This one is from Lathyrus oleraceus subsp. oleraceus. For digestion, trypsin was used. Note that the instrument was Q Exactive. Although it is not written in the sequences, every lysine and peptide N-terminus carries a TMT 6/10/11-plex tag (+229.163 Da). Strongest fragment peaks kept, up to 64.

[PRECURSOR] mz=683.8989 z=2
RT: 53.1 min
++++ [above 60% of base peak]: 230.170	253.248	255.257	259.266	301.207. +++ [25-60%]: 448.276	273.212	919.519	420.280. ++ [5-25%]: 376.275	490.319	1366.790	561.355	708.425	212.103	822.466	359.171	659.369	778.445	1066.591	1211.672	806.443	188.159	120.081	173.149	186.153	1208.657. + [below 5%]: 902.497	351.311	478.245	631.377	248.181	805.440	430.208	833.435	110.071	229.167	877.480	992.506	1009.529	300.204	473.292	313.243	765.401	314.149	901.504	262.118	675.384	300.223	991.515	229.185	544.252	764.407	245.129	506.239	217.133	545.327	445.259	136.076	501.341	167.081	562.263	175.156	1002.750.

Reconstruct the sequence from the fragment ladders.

Neutral precursor mass: 1365.783 Da, from m/z 683.8989 at charge 2+.

y ladder, starting at 19.018 for water plus a proton, read from the C-terminus:
y1 376.275: +357.257 = K(+229.16)
y2 490.319: +114.044 = N
y3 561.355: +71.036 = A
y4 708.425: +147.070 = F
y5 822.466: +114.041 = N
y6 919.519: +97.053 = P
y7 1066.591: +147.072 = F
Remaining mass between the last y ion and MH+: 300.20 = A with the terminal +229.16

For the b series, read from the N-terminus and start from a proton (1.007):
b1 301.207: +300.200 = A with the terminal +229.16
b2 448.276: +147.069 = F
b3 545.327: +97.051 = P
b4 659.369: +114.042 = N
b5 806.443: +147.074 = F
b6 877.480: +71.037 = A
b7 991.515: +114.035 = N
Last b ion to MH+ minus water: 357.26 = K(+229.16)

Answer: the peptide is AFPNFANK, with calculated mass 1365.781 Da.

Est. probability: 99%
Identified fragments:
  120.081 Imm-F
  230.170 whole tag
  273.212 a1
  301.207 b1
  359.171 internal-FPN
  376.275 y1
  420.280 a2
  430.208 internal-PNFA
  448.276 b2
  473.292 y2-NH3
  490.319 y2
  506.239 internal-FPNF
  544.252 internal-PNFAN
  545.327 b3
  561.355 y3
  631.377 a4
  659.369 b4
  675.384 parent-NH3++
  708.425 y4
  778.445 a5
  805.440 y5-NH3
  806.443 b5
  822.466 y5
  877.480 b6
  902.497 y6-NH3
  919.519 y6
  991.515 b7
  1066.591 y7
  1366.790 parent